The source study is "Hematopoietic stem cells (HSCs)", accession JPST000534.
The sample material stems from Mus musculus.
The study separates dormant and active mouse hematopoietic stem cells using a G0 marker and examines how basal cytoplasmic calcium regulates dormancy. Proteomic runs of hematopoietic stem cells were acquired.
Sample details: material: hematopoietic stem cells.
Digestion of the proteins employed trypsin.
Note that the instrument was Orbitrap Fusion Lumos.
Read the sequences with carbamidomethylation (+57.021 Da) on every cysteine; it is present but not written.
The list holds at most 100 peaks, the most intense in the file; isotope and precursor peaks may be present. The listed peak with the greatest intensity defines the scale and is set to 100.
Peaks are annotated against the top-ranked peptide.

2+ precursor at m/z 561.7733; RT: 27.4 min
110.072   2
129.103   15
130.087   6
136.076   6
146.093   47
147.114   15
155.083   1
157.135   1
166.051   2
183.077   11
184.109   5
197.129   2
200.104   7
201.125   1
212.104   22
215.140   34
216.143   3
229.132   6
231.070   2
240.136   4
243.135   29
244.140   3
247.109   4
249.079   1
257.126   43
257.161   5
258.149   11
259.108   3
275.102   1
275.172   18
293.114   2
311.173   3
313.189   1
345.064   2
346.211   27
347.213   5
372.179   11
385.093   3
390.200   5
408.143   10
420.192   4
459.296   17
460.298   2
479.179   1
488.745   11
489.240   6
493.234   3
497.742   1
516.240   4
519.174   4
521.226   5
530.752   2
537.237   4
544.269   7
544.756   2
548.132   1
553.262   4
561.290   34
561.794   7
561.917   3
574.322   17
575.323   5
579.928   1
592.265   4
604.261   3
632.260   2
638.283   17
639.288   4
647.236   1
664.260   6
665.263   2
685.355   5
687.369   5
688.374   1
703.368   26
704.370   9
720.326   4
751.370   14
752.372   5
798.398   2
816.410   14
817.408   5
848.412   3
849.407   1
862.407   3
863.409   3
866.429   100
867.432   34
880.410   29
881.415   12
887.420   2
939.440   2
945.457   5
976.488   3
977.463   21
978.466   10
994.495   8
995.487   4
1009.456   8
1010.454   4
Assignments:
m/z 129.103: y1-H2O
m/z 130.087: y1-NH3
m/z 147.114: y1
m/z 201.125: y2-NH3
m/z 215.140: a2
m/z 216.143: a2 13C
m/z 243.135: b2
m/z 244.140: b2 13C
m/z 257.161: y3-H2O
m/z 258.149: y3-NH3
m/z 275.172: y3
m/z 372.179: b3
m/z 390.200: y4
m/z 537.237: y5
m/z 553.262: p-NH3 2+
m/z 638.283: y6
m/z 639.288: y6 13C
m/z 687.369: y7-CH4SO
m/z 688.374: y7-CH4SO 13C
m/z 751.370: y7
m/z 752.372: y7 13C
m/z 816.410: y8-CH4SO
m/z 817.408: y8-CH4SO 13C
m/z 862.407: y8-H2O
m/z 863.409: y8-H2O 13C
m/z 880.410: y8
m/z 881.415: y8 13C
m/z 945.457: y9-CH4SO
m/z 1009.456: y9
m/z 1010.454: y9 13C
Interpretation: LEEITM[Oxidation]DGAK
Chance of being right: 99%
Alternatives: none close
Mods: oxidation on M6
Formula: C46H79N11O19S
Calculated monoisotopic mass: 1121.5274 Da
Error: +4.1 ppm
Explained intensity: 32%
Bond coverage: 8 of 9
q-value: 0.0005
Taxon: Mus musculus